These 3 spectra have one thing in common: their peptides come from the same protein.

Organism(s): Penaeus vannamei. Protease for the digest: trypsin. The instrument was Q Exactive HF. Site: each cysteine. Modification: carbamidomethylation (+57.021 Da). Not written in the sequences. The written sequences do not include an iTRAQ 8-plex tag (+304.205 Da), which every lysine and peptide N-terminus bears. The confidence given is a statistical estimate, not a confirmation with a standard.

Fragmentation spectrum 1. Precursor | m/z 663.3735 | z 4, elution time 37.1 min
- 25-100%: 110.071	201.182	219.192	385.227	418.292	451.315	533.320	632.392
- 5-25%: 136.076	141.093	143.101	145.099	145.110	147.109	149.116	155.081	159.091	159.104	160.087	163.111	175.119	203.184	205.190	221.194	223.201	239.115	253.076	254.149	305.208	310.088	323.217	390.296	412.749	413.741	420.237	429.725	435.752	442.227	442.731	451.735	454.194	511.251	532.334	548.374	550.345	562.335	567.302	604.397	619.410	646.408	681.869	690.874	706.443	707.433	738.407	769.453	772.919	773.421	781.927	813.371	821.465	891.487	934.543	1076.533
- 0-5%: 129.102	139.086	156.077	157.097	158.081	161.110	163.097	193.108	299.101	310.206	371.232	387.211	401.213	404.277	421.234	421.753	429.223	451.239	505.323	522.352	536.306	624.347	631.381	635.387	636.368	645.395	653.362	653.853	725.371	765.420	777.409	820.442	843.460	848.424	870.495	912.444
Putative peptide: DIVHTPGVAADLSHINSPAK - 0.99
Peak identities: 110.071 -> imm(H), 451.315 -> y1, 632.392 -> b3, 385.227 -> b4++, 533.320 -> b2, 420.237 -> b1, 706.443 -> y4, 435.752 -> b5++, 619.410 -> y3, 690.874 -> b11++, 781.927 -> b13-H2O++, 681.869 -> b11-H2O++, 604.397 -> a3, 254.149 -> internal-PGV, 769.453 -> b4, 511.251 -> internal-PGVAAD, 738.407 -> b12-H2O++, 522.352 -> y2, 870.495 -> b5, 624.347 -> b10-H2O++, 505.323 -> a2, 310.206 -> y3++

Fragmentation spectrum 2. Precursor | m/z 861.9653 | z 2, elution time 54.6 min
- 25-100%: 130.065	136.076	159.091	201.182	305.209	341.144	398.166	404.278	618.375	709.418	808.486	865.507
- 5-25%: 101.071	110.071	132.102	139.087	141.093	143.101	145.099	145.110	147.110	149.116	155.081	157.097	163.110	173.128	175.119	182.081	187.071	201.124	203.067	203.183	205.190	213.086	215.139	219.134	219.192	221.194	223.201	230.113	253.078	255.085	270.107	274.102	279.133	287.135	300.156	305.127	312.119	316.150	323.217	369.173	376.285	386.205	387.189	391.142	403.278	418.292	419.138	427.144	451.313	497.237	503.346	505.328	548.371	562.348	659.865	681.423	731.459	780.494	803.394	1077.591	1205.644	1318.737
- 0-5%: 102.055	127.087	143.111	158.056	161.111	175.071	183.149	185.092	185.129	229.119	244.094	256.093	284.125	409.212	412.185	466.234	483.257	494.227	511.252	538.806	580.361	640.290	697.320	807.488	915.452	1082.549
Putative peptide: VTGFVGPDQLADSL - 0.99
Peak identities: 404.278 -> b1, 808.486 -> b5, 709.418 -> b4, 865.507 -> b6, 398.166 -> internal-GPDQ, 341.144 -> internal-PDQ, 270.107 -> internal-GPD, 1205.644 -> b9, 201.124 -> y2-H2O, 562.348 -> b3, 681.423 -> a4, 219.134 -> y2, 1077.591 -> b8, 505.328 -> b2, 376.285 -> a1, 274.102 -> internal-ADS, 780.494 -> a5, 132.102 -> y1, 387.189 -> y4-H2O, 101.071 -> imm(Q), 316.150 -> y3-H2O, 300.156 -> internal-LAD, 1318.737 -> b10, 640.290 -> internal-PDQLAD, 256.093 -> internal-ADS-H2O

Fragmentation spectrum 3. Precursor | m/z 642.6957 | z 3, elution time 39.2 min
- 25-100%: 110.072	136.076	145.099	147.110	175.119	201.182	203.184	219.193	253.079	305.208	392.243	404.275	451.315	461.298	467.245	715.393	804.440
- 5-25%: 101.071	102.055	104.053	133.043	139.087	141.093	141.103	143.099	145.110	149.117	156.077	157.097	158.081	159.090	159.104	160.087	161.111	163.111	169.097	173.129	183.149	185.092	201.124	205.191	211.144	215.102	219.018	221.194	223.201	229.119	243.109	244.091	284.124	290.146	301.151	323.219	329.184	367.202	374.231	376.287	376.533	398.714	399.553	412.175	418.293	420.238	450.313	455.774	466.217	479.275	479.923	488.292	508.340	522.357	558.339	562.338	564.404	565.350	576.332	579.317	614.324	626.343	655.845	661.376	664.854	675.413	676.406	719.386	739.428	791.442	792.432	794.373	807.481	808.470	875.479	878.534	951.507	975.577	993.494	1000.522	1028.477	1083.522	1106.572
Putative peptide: SPSVEFPADQLK - 0.99
Peak identities: 451.315 -> y1, 804.440 -> b5, 461.298 -> a2, 392.243 -> b1, 564.404 -> y2, 951.507 -> b6, 284.124 -> internal-PAD, 102.055 -> imm(E), 975.577 -> y6, 488.292 -> y6++, 576.332 -> b3, 807.481 -> y4, 101.071 -> imm(Q), 626.343 -> y8++, 878.534 -> y5, 719.386 -> y10++

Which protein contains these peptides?
Malate dehydrogenase (C7M84_009706, A0A423T5Y1).

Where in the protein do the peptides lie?
DIVHTPGVAADLSHINSPAK (61-80), VTGFVGPDQLADSL (81-94), SPSVEFPADQLK (216-227).

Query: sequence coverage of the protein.
46/340 residues (14%).